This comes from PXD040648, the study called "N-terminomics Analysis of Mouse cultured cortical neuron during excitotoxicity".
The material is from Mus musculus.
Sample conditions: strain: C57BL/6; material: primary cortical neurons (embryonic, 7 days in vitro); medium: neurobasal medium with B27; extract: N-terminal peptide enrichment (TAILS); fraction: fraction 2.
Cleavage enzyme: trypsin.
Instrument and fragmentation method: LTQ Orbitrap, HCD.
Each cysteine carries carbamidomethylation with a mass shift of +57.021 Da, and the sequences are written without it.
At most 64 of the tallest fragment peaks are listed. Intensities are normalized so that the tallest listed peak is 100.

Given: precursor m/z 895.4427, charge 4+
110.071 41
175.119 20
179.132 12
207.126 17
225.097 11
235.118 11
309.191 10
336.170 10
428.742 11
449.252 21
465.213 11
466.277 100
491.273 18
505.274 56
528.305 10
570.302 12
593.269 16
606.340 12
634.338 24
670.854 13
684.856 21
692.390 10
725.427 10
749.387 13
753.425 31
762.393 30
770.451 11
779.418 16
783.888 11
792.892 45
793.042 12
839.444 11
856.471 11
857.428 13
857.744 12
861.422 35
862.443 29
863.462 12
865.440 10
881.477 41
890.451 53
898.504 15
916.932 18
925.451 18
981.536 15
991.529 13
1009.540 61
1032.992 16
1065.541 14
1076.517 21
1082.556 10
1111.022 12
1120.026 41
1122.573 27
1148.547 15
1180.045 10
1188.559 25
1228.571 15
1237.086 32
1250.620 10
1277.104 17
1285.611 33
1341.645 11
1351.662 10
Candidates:
* (me2+4)-SSEEQK(me2+4)QQPPHSSSQQHSETQGPEFSRPPPR (strong)
Molecular formula: C150H224[2H]8N48O54
Monoisotopic mass: 3577.7386 Da
Precursor error: +0.9 ppm
Explained intensity: 77%
Cleavages seen: 21 of 30
Source protein: Ubiquinone biosynthesis protein COQ9, mitochondrial (Coq9, Q8K1Z0)
Protein positions: 46-76
Species: Mus musculus
Measured neutral mass: 3577.742 Da
Fragment annotation:
466.277 y(4)
1009.540 b(8)
505.274 b(8)^2
792.892 y(14)^2
881.477 b(7)
1120.026 y(20)^2
110.071 imm. H
861.422 y(15)^2
1285.611 y(23)^2
1237.086 y(22)^2
753.425 b(6)
1122.573 y(10)-NH3
1188.559 y(21)^2
634.338 y(11)^2
684.856 y(12)^2
1076.517 y(19)^2
449.252 y(4)-NH3
175.119 y(1)
925.451 y(16)^2
916.932 y(16)-NH3^2
207.126 b(2)
1277.104 y(23)-NH3^2
1032.992 y(18)^2
593.269 b(5)
1228.571 y(22)-NH3^2
1065.541 y(9)-NH3
991.529 b(8)-H2O
670.854 b(11)^2
1111.022 y(20)-H2O^2
570.302 y(10)^2
179.132 a(2)
863.462 b(7)-H2O
235.118 int PH
465.213 b(4)
428.742 y(7)^2
839.444 y(7)-NH3
225.097 int HS
856.471 y(7)
783.888 y(14)-H2O^2
865.440 b(15)^2
1351.662 y(12)-NH3
1180.045 y(21)-NH3^2
725.427 a(6)
692.390 y(6)-NH3
336.170 b(3)
1250.620 y(11)-NH3